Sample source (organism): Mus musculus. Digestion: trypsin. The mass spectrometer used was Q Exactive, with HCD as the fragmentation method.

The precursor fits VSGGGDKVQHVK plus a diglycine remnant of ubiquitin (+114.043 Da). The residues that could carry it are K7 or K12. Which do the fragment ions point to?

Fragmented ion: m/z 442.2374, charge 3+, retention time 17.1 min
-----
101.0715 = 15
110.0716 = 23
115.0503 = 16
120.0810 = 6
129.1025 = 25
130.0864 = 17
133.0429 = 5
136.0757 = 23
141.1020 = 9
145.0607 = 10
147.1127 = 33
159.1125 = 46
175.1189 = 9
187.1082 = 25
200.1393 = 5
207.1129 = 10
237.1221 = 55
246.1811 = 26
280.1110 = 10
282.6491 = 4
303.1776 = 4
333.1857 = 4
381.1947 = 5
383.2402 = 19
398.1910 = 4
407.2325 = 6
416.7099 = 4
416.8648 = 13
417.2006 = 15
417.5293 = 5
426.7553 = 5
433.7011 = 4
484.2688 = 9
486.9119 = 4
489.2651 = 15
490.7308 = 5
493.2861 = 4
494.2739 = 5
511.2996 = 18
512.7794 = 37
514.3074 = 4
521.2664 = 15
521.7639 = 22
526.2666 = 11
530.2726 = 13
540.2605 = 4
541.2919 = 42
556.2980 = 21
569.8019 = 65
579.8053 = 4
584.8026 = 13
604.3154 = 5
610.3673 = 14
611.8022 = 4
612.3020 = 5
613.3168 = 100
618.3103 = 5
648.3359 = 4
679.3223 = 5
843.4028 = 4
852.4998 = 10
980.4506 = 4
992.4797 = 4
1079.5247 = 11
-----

VSGGGDK[GG]VQHVK, modified at K7. Looking at y1 at 147.1127, y2 at 246.1811 and y3 at 383.2402, the match is with K7, not with K12.

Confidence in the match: 0.99
Peaks accounted for: 147.1127 (y1); 246.1811 (y2); 383.2402 (y3); 511.2996 (y4); 610.3673 (y5); 852.4998 (y6); 426.7553 (y6(2+)); 484.2688 (y7(2+)); 512.7794 (y8(2+)); 541.2919 (y9(2+)); 569.8019 (y10(2+)); 613.3168 (y11(2+)); 187.1082 (b2); 1079.5247 (b10); 540.2605 (b10(2+)); 129.1025 (y1-H2O); 130.0864 (y1-NH3); 493.2861 (y4-H2O); 494.2739 (y4-NH3); 604.3154 (y11-H2O(2+)); 159.1125 (a2); 115.0503 (int. GG); 145.0607 (int. SG); 101.0715 (Q immonium); 110.0716 (H immonium)